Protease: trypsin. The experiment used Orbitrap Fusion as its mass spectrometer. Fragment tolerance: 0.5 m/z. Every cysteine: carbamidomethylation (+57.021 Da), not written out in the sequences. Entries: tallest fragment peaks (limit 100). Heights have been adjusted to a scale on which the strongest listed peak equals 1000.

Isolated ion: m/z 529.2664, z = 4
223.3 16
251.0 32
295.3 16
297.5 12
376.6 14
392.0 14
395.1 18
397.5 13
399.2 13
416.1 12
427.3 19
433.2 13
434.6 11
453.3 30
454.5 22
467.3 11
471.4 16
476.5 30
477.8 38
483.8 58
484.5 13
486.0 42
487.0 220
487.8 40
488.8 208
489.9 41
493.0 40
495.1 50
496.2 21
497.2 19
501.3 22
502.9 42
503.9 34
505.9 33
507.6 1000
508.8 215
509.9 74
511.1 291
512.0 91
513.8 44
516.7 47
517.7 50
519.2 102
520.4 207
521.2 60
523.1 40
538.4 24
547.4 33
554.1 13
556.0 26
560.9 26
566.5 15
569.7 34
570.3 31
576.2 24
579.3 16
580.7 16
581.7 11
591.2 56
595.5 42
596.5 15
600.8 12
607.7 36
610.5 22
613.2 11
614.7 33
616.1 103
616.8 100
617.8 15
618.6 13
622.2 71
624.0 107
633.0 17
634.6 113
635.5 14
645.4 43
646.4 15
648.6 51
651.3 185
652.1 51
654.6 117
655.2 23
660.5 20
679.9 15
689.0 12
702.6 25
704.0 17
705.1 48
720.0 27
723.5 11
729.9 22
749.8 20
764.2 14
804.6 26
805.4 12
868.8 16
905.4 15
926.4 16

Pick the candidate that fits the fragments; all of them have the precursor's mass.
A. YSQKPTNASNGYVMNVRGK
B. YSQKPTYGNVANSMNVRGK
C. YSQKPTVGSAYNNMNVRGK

It's B: YSQKPTYGNVANSMNVRGK. Totals of matched b and y ions: 16 for A, 21 for B and 12 for C.

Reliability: 0.99
Fragment ions: 488.8 is y9^2, 538.4 is y10^2, 595.5 is y11^2, 624.0 is y12^2, 804.6 is y15^2, 251.0 is b2, 507.6 is b4, 520.4 is b9^2, 616.1 is y17-18^3, 508.8 is b4 iso1